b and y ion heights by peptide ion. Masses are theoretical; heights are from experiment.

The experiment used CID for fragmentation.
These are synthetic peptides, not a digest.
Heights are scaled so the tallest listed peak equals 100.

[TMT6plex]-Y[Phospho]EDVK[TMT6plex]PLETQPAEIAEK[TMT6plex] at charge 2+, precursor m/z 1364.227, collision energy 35
1912.116 <13> y13;
1909.971 <3> b12;
1741.881 <16> b10;
1554.858 <100> y12;
1512.775 <21> b8;
1457.805 <3> y11;
1383.733 <8> b7;
1344.721 <10> y10;
1270.648 <2> b6;
1215.678 <32> y9;
1176.592 <8> b16²⁺;
1173.596 <94> b5;
1128.130 <7> y16²⁺;
1114.631 <10> y8;
1112.071 <5> b15²⁺;
1076.553 <9> b14²⁺;
1063.609 <9> y15²⁺;
1020.011 <7> b13²⁺;
1006.096 <28> y14²⁺;
986.572 <64> y7;
956.561 <7> y13²⁺;
889.519 <2> y6;
871.444 <1> b10²⁺;
818.482 <9> y5;
816.338 <13> b4;
756.891 <1> b8²⁺;
717.269 <54> b3;
689.440 <15> y4;
602.242 <6> b2;
576.355 <13> y3;
505.318 <6> y2;
473.200 <2> b1

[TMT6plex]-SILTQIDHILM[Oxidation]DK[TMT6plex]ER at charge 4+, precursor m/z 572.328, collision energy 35
1000.588 <27> b7;
885.561 <9> b6;
872.467 <9> y12²⁺;
821.943 <9> y11²⁺;
813.442 <5> b12²⁺;
772.477 <45> b5;
757.914 <50> y10²⁺;
755.929 <5> b11²⁺;
704.731 <32> b14³⁺;
701.372 <82> y9²⁺;
682.411 <5> b10²⁺;
661.419 <14> y3;
644.418 <41> b4;
643.858 <41> y8²⁺;
625.869 <36> b9²⁺;
548.298 <9> y11³⁺;
543.370 <100> b3;
518.787 <68> y6²⁺;
505.611 <18> y10³⁺;
467.917 <18> y9³⁺;
462.245 <9> y5²⁺;
430.286 <36> b2;
429.574 <45> y8³⁺;
331.213 <32> y3²⁺

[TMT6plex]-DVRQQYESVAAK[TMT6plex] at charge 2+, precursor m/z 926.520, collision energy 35
1507.843 <4> y11;
1476.764 <6> b11;
1405.727 <4> b10;
1334.690 <4> b9;
1252.673 <6> y9;
1235.622 <4> b8;
1148.590 <8> b7;
1124.615 <2> y8;
996.556 <4> y7;
833.493 <4> y6;
754.425 <100> y11²⁺;
704.450 <21> y5;
618.315 <2> b8²⁺;
617.418 <4> y4;
600.367 <2> b3;
518.350 <10> y3;
447.313 <8> y2;
376.276 <8> y1;
345.197 <4> b1

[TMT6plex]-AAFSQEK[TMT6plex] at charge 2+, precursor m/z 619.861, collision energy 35
938.514 <59> y6;
867.477 <66> y5;
863.446 <54> b6;
734.403 <24> b5;
720.409 <62> y4;
633.377 <10> y3;
519.313 <47> b3;
505.318 <49> y2;
469.761 <3> y6²⁺;
434.242 <7> y5²⁺;
376.276 <100> y1;
372.244 <43> b2;
301.207 <38> b1

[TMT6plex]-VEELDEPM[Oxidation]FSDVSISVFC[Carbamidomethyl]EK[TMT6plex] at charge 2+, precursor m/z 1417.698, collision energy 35
1890.918 <10> y14;
1646.830 <7> y12;
1636.761 <7> b12;
1537.693 <10> b11;
1499.761 <10> y11;
1335.634 <7> b9;
1297.702 <34> y9;
1198.634 <24> y8;
1124.539 <3> y17²⁺;
1111.602 <7> y7;
998.518 <38> y6;
945.963 <41> y14²⁺;
944.477 <66> b6;
911.486 <7> y5;
815.435 <100> b5;
812.417 <21> y4;
700.408 <10> b4;
665.349 <10> y3;
587.324 <17> b3;
458.281 <7> b2

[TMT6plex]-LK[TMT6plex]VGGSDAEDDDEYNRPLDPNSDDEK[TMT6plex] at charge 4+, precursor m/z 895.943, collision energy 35
1358.664 <1> y10;
1274.632 <5> b19²⁺;
1233.541 <6> y19²⁺;
1198.022 <2> y18²⁺;
1133.501 <2> y17²⁺;
1112.050 <1> b16²⁺;
1080.172 <1> y25³⁺;
1075.987 <4> y16²⁺;
1069.165 <1> b25³⁺;
1033.500 <35> y7;
1026.151 <8> b24³⁺;
1018.474 <4> y15²⁺;
987.809 <5> b23³⁺;
976.978 <1> b14²⁺;
960.960 <6> y14²⁺;
856.602 <2> b4;
850.090 <100> b19³⁺;
830.925 <7> b12²⁺;
822.404 <2> y5;
811.748 <1> b18³⁺;
774.053 <3> b17³⁺;
773.412 <7> b11²⁺;
741.703 <5> b16³⁺;
715.898 <8> b10²⁺;
658.385 <3> b9²⁺;
620.345 <4> y3;
593.863 <1> b8²⁺;
558.345 <11> b7²⁺;
505.318 <5> y2;
376.276 <2> y1

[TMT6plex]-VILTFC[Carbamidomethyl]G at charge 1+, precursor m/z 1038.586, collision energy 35
963.553 <73> b6;
803.523 <62> b5;
710.354 <5> y6;
656.454 <100> b4;
597.270 <1> y5;
555.407 <84> b3;
484.186 <2> y4;
442.323 <66> b2;
383.138 <2> y3;
329.239 <26> b1

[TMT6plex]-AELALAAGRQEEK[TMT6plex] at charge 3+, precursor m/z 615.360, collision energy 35
1117.616 <7> y8;
926.551 <10> b8;
869.529 <31> b7;
798.492 <69> b6;
772.436 <62> y12²⁺;
762.419 <59> y4;
734.901 <83> b12²⁺;
727.455 <72> b5;
707.914 <93> y11²⁺;
670.380 <100> b11²⁺;
651.372 <34> y10²⁺;
634.361 <45> y3;
605.859 <17> b10²⁺;
559.312 <21> y8²⁺;
543.334 <79> b3;
541.830 <90> b9²⁺;
523.793 <10> y7²⁺;
505.318 <79> y2;
488.275 <14> y6²⁺;
459.764 <10> y5²⁺;
430.250 <59> b2;
376.276 <66> y1;
301.207 <17> b1

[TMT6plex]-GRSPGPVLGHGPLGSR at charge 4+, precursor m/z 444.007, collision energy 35
1050.626 <1> b9;
723.390 <1> y7;
622.857 <33> b11²⁺;
594.346 <50> b10²⁺;
586.331 <36> y6;
573.823 <4> y12²⁺;
545.312 <4> y11²⁺;
533.637 <8> b15³⁺;
530.325 <14> b3;
529.309 <33> y5;
525.817 <100> b9²⁺;
504.626 <6> b14³⁺;
496.785 <17> y10²⁺;
496.279 <3> y15³⁺;
485.619 <10> b13³⁺;
447.924 <3> b12³⁺;
447.251 <1> y9²⁺;
432.257 <24> y4;
415.574 <55> b11³⁺;
415.235 <2> y13³⁺;
396.566 <46> b10³⁺;
391.230 <3> b6²⁺;
390.709 <6> y8²⁺;
382.884 <4> y12³⁺;
363.877 <2> y11³⁺;
362.198 <11> y7²⁺;
342.703 <3> b5²⁺;
331.526 <1> y10³⁺;
319.172 <19> y3;
298.503 <2> y9³⁺;
293.669 <10> y6²⁺;
265.158 <15> y5²⁺;
262.151 <1> y2;
222.150 <3> b2²⁺;
175.119 <4> y1

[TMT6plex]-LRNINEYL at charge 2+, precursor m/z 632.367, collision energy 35
1132.631 <3> b7;
969.568 <15> b6;
921.479 <7> y7;
840.525 <6> b5;
726.482 <3> b4;
613.398 <6> b3;
566.819 <90> b7²⁺;
538.251 <5> y4;
499.355 <4> b2;
485.288 <100> b6²⁺;
461.243 <6> y7²⁺;
424.208 <2> y3;
420.766 <13> b5²⁺;
363.745 <2> b4²⁺;
343.254 <12> b1;
295.165 <4> y2

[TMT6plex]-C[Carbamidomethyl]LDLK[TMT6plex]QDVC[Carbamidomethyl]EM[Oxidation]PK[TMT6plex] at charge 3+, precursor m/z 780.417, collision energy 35
1008.506 <17> y6;
933.962 <17> b11²⁺;
861.470 <42> y10²⁺;
860.444 <42> b10²⁺;
795.923 <8> b9²⁺;
715.908 <17> b8²⁺;
666.373 <100> b7²⁺;
618.312 <50> b3;
544.831 <8> b5²⁺;
473.328 <25> y2